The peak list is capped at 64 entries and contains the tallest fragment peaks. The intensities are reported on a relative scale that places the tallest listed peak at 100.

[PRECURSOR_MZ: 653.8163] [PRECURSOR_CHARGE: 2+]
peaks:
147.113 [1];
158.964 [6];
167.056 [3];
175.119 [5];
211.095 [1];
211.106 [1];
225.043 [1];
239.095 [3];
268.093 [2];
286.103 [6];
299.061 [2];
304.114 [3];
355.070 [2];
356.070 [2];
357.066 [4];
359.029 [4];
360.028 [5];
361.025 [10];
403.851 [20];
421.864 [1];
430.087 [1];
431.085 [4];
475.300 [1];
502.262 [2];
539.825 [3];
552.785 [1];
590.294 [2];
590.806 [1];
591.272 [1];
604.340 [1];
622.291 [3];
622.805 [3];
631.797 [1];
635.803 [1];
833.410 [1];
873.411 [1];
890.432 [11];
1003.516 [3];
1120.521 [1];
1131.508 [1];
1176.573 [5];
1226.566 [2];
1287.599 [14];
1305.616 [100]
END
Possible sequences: {"DSTLGNDEATRK": "90%"}
Elemental formula: C51H87N17O23
Calculated mass: 1305.6161 Da
Bond coverage: 7 of 11
Species: Nitrososphaera viennensis
Measured neutral mass: 1305.618 Da
Order not fixed by the main ion series: D1-S2, N6-D7, A9-R11
Ions assigned:
147.113 → y1
475.300 → y4
604.340 → y5
833.410 → y7
890.432 → y8
1003.516 → y9
502.262 → y9++
552.785 → y10++
304.114 → b3
873.411 → y8-NH3
286.103 → b3-H2O

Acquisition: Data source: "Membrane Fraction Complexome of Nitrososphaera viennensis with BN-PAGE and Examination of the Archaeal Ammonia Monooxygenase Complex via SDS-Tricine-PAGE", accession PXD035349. Sample from Nitrososphaera viennensis EN76. The sample: strain: EN76; material: membrane fraction; medium: freshwater medium with ammonium chloride and pyruvate; setting: continuous bioreactor culture; extract: n-dodecyl-beta-D-maltoside solubilised membrane proteins, gel bands. Proteolysis was carried out with trypsin. The instrument in this experiment was Q Exactive HF. Fragment peaks have been charge-reduced to 1+ wherever their charge could be determined.